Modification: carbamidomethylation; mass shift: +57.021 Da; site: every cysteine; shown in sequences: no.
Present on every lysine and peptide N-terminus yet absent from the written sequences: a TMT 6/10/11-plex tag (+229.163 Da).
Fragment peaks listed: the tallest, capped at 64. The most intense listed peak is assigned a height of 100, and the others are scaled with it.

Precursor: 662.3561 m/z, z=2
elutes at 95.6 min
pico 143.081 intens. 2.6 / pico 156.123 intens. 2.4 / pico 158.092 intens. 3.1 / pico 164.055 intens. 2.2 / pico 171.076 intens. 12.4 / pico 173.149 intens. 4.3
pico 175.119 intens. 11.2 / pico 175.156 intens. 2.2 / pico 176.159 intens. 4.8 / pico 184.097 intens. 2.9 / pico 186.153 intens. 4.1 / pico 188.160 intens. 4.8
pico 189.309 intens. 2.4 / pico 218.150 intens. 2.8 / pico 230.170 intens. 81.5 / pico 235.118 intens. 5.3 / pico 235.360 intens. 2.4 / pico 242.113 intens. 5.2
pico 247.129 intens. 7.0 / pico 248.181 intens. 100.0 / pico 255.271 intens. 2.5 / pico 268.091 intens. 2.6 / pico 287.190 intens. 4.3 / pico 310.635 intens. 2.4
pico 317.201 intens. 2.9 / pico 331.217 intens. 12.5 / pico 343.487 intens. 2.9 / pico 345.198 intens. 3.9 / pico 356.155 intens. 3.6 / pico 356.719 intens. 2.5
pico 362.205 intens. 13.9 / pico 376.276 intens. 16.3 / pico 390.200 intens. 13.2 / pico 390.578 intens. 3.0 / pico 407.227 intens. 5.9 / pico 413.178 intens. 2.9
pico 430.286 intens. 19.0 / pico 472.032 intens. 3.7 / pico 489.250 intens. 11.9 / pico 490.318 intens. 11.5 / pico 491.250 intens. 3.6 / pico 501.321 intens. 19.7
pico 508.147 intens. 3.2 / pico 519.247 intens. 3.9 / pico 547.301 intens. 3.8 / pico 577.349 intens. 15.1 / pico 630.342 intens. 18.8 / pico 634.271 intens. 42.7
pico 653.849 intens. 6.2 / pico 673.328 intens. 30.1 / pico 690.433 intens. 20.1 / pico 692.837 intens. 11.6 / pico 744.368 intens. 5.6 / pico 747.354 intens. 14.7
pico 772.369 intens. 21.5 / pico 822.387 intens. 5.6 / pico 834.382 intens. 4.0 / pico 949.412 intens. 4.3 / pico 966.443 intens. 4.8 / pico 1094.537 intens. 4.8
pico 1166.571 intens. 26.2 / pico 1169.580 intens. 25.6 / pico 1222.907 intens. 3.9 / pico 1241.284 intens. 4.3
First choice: CEDISNK
Estimated probability: 90%
Molecular formula: C49[13C]8H96N12[15N]2O19S; Share of listed intensity explained: 34%; Source protein: SWI/SNF-related matrix-associated actin-dependent regulator of chromatin subfamily A containing DEAD/H box 1 (SMARCAD1, Q9H4L7); Position in protein: 462-468; Protein's organism: Homo sapiens; Observed mass: 1322.698 Da; Order not shown by the fragments: none
Fragment matches: cleaved tag at 230.170, a1 at 362.205, y1 at 376.276, b1 at 390.200, y2 at 490.318, a2 at 491.250, b2 at 519.247, y3 at 577.349, b3 at 634.271, y4 at 690.433, b4 at 747.354, b5 at 834.382

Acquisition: Source species: Homo sapiens. Sample details: material: lung tissue; clinical group: never-smoker lung adenocarcinoma without EGFR or ALK alteration; extract: tryptic peptides, high-pH reversed-phase fraction, global proteome; fraction: 24. The proteins were cleaved with trypsin. Spectra from Q Exactive, fragmentation method HCD.